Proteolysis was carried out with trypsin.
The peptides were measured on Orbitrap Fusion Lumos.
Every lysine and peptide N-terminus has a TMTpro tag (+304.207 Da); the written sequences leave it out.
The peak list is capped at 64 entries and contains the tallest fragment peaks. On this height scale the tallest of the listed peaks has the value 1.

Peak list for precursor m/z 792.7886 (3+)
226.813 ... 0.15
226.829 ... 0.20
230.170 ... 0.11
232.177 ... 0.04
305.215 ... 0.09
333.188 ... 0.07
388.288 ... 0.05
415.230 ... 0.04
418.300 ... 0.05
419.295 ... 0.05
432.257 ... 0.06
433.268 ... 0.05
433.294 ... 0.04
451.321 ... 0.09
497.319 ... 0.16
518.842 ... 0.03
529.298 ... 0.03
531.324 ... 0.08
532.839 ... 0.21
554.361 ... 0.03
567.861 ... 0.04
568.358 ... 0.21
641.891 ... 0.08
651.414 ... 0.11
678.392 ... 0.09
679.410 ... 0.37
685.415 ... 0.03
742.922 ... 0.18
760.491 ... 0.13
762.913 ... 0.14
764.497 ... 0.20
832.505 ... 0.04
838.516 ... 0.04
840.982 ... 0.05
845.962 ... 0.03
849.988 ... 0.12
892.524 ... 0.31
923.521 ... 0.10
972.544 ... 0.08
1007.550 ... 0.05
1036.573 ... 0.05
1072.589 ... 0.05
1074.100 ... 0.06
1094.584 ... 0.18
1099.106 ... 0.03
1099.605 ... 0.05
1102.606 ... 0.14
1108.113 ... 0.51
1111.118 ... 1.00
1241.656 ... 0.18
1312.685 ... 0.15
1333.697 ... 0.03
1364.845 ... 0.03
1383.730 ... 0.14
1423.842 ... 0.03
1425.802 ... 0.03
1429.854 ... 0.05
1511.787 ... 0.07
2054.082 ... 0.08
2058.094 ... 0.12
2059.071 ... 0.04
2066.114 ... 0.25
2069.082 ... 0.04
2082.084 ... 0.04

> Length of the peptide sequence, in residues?
It has 16 residues.

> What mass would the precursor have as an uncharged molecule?
From (m/z − 1.00728) × 3 we get 2375.344 Da.

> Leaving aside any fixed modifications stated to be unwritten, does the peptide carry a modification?
None to report.

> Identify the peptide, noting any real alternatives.
QKQAAFSDTIFVVGTR
Certainty: firm

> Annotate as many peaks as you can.
y3 +GTR (333.188), y4 +V (432.257), y5 +V (531.324), y6 +F (678.392), y8 +TI (892.524), y9 +D (1007.550), y10 +S (1094.584), y11 +F (1241.656), y12 +A (1312.685), y13 +A (1383.730), y14 +Q (1511.787), y15^2 +K (972.544), b1 +Q (433.268), b2^2 +K (433.294), b3^2 +Q (497.319), b4^2 +A (532.839), b5^2 +A (568.358), b6^2 +F (641.891), b7^2 +S (685.415), b8^2 +D (742.922), b10^2 +TI (849.988), b11^2 +F (923.521), y4-NH3 (415.230), b10-H2O^2 (840.982), intact tag (305.215)

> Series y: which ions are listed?
y3, y4, y5, y6, y8, y9, y10, y11, y12, y13, y14 and y15.